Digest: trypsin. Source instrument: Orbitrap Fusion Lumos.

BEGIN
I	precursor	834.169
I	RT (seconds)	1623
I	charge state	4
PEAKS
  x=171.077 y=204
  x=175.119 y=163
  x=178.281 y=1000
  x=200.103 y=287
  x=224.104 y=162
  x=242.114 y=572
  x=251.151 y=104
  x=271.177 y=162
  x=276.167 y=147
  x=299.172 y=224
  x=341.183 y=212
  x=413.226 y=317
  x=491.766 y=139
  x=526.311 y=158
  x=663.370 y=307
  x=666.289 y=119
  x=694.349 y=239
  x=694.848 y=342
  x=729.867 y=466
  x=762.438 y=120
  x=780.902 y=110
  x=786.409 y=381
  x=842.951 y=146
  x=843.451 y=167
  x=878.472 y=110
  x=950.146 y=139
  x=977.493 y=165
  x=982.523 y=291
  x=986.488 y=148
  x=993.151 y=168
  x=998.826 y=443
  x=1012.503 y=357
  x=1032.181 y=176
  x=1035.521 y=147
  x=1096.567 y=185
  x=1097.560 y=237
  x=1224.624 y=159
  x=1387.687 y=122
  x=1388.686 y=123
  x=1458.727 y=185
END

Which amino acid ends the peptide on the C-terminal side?
It is arginine (R).

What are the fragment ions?
- 175.119: y1
- 276.167: y2
- 413.226: y3
- 526.311: y4
- 663.370: y5
- 762.438: y6
- 982.523: y8
- 491.766: y8^2+
- 1096.567: y9
- 1224.624: y10
- 1387.687: y11
- 694.349: y11^2+
- 1458.727: y12
- 729.867: y12^2+
- 786.409: y13^2+
- 842.951: y14^2+
- 878.472: y15^2+
- 251.151: HL internal
- 299.172: GAIG internal
- 694.848: y11^2+ iso1
- 843.451: y14^2+ iso1
- 1388.686: y11 iso1

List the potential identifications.
KGAIGEGMVFKDTDEALLAYQNGYVHLHTR
How sure: very high, 99%

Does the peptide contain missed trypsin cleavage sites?
2 left uncut: after K1 and K11.